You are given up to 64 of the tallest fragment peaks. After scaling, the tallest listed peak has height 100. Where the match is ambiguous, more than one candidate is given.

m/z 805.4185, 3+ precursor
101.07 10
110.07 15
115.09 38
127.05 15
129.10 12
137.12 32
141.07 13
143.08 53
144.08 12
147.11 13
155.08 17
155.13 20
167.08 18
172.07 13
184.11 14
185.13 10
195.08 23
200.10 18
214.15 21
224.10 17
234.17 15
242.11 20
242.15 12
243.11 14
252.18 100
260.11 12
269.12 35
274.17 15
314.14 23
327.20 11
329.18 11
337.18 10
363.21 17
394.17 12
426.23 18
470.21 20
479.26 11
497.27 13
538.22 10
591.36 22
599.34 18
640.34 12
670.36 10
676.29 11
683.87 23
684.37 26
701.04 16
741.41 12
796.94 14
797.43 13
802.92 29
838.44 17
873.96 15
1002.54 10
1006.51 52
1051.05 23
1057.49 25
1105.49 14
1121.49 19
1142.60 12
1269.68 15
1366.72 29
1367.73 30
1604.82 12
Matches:
  AAGNPGSLAAPIDHK(+8)PC(cam)SAPLEPK(+8) (confident)
Modified residues: a heavy SILAC label on K15, carbamidomethylation on C17 and a heavy SILAC label on K24; Chemical formula: C92[13C]12H168N26[15N]4O33S; Explained intensity: 61%; Bonds covered: 12 of 23; Protein match: Mediator of DNA damage checkpoint protein 1 (MDC1, Q14676); Organism: Homo sapiens; Observed mass: 2413.234 Da
Annotated peaks:
101.07 10 unassigned
110.07 15 H immonium
115.09 38 a2
127.05 15 unassigned
129.10 12 unassigned
137.12 32 y1-H2O
141.07 13 unassigned
143.08 53 b2
144.08 12 internal-GN-CO
147.11 13 unassigned
155.08 17 internal-PG
155.13 20 y1
167.08 18 unassigned
172.07 13 internal-GN
184.11 14 unassigned
185.13 10 internal-LA
195.08 23 unassigned
200.10 18 b3
214.15 21 unassigned
224.10 17 internal-PGS-H2O
234.17 15 y2-H2O
242.11 20 internal-PGS
242.15 12 unassigned
243.11 14 internal-AGN
252.18 100 y2
260.11 12 unassigned
269.12 35 internal-GNP
274.17 15 internal-HK(+8)
314.14 23 b4
327.20 11 unassigned
329.18 11 internal-GSLA
337.18 10 unassigned
363.21 17 y3-H2O
394.17 12 b5-NH3
426.23 18 internal-PGSLA
470.21 20 unassigned
479.26 11 unassigned
497.27 13 internal-PGSLAA
538.22 10 b7-NH3
591.36 22 y5
599.34 18 internal-PIDHK(+8)
640.34 12 y11²⁺
670.36 10 unassigned
676.29 11 unassigned
683.87 23 unassigned
684.37 26 unassigned
701.04 16 unassigned
741.41 12 unassigned
796.94 14 unassigned
797.43 13 unassigned
802.92 29 y14²⁺
838.44 17 y15²⁺
873.96 15 y16²⁺
1002.54 10 y19²⁺
1006.51 52 y9
1051.05 23 y20²⁺
1057.49 25 unassigned
1105.49 14 unassigned
1121.49 19 unassigned
1142.60 12 unassigned
1269.68 15 unassigned
1366.72 29 unassigned
1367.73 30 unassigned
1604.82 12 y14

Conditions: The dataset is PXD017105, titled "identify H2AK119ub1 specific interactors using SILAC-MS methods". The sample originates from Homo sapiens. Sample details: strain: HEK293T; material: nuclear extract pull-down; extract: mononucleosome pull-down, in-gel digest; bait: H2AK119ub1 mononucleosome and unmodified H2A mononucleosome mixed. Enzyme: trypsin. Spectra were recorded on Q Exactive using HCD fragmentation.